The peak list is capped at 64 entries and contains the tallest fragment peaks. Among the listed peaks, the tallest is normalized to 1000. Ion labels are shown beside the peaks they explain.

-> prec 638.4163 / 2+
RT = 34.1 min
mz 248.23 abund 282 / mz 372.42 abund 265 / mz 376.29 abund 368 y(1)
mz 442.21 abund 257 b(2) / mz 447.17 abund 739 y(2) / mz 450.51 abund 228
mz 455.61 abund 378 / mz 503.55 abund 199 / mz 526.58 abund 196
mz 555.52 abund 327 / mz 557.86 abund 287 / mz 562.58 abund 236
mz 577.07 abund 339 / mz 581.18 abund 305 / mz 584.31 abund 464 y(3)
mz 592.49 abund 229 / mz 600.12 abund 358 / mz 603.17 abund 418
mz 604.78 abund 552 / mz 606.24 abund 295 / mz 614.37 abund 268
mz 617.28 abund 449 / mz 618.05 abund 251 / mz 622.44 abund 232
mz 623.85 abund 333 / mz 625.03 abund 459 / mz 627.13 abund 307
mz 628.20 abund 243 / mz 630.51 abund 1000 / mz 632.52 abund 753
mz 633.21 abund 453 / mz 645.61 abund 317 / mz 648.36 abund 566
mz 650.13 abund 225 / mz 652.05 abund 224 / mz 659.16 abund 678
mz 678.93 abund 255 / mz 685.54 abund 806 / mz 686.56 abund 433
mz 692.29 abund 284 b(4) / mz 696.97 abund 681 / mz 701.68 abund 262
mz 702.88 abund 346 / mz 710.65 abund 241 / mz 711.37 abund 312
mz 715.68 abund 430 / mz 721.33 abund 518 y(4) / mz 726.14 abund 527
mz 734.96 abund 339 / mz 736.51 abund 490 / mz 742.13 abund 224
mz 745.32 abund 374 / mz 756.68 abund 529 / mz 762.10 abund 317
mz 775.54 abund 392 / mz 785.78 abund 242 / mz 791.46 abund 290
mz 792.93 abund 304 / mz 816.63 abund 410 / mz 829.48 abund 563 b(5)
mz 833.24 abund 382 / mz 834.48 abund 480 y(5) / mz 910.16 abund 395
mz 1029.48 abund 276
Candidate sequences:
1) (tmt)-VLLHHAK(tmt) - 90%
Intensity explained: 15% | Cleavages seen: 5 of 6 | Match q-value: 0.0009 | From protein: Patatin-like phospholipase domain-containing protein 6 (PNPLA6, Q8IY17) | Residues the ladder does not order: V1-L2

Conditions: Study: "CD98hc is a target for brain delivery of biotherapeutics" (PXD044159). organism=Homo sapiens. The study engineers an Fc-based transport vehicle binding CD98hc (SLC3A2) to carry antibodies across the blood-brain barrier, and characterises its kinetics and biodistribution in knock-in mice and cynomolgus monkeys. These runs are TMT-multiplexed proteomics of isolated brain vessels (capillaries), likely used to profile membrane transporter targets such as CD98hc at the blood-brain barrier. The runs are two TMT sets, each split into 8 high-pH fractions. Digestion enzyme: trypsin. How were the spectra acquired? On Orbitrap Fusion, using CID. Fragments were measured at unit resolution, so match them within 0.5 m/z.